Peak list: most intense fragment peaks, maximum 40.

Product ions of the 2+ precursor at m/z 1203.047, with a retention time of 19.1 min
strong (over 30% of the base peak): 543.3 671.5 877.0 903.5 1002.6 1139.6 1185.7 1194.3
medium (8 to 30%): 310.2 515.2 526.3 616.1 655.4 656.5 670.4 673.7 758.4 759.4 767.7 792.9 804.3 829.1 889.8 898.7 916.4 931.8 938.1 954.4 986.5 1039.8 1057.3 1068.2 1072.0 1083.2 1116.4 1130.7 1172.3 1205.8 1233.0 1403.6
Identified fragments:
* 310.2 = y2 +YK
* 526.3 = y4 +ES
* 655.4 = y5 +E
* 1403.6 = y13
* 543.3 = b5
* 671.5 = b6 +K
* 758.4 = b7 +S
* 1002.6 = b9 +ED
* 1194.3 = p-H2O^2
* 656.5 = y5 M+1
Call: KLMGIKSEDEAGCSSVDEESYK
Estimated confidence: 90%
Mods: none
Molecular formula: C99H161N25O40S2
Bond coverage: 7 of 21
Species: Mus musculus
Residues whose order the peaks leave open: K1-I5, E8-D9, E10-D17, E19-S20, Y21-K22

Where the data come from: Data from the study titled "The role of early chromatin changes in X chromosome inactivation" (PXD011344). The sample derives from Mus musculus. Sample conditions: strain: TX1072 female embryonic stem cell line or derived clone; material: embryonic stem cell nuclear extract; extract: anti-FLAG immunoprecipitation, on-bead digest. The peptides come from proteins digested with trypsin. Run on Orbitrap Fusion, fragmented with HCD. Low-resolution MS/MS; allow 0.5 m/z on fragment masses.